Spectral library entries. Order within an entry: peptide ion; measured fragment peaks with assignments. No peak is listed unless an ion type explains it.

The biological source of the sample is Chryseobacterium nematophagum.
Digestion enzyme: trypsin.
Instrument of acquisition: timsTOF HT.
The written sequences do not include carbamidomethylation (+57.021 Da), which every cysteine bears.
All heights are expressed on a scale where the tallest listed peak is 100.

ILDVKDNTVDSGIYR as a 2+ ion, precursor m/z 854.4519
342.202=2 (b3)
595.321=4 (y5)
683.855=3 (y12^2)
684.396=2 (b6)
710.349=2 (y6)
809.411=1 (y7)
845.441=1 (precursor-18^2)
910.469=1 (y8)
1024.504=2 (y9)
1113.577=1 (b10)
1139.538=6 (y10)
1267.633=5 (y11)
1481.725=5 (y13)
1594.810=3 (y14)
1707.895=100 (precursor)
Confidence in the match: 99%

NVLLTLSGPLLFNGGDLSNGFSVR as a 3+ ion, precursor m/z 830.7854
327.202=30 (b3)
523.326=36 (b5-18)
541.332=39 (b5)
636.406=62 (b6-18)
679.347=47 (y6)
766.383=100 (y7)
879.469=30 (y8)
1008.603=34 (b10)
1051.511=34 (y10)
1108.537=68 (y11)
1222.577=46 (y12)
1369.645=69 (y13)
1692.855=40 (y16)
1749.890=58 (y17)
1836.925=60 (y18)
2051.052=43 (y20)
Confidence in the match: 99%

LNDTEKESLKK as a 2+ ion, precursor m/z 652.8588
475.320=1 (y4)
587.310=1 (y10-18^2)
604.368=2 (y5)
643.852=3 (precursor-18^2)
732.459=1 (y6)
861.501=2 (y7)
899.410=1 (b8-18)
917.419=2 (b8)
962.550=4 (y8)
1030.496=1 (b9)
1077.583=7 (y9)
1158.599=3 (b10)
1174.605=2 (y10-17)
1191.619=8 (y10)
1304.706=100 (precursor)
Confidence in the match: 99%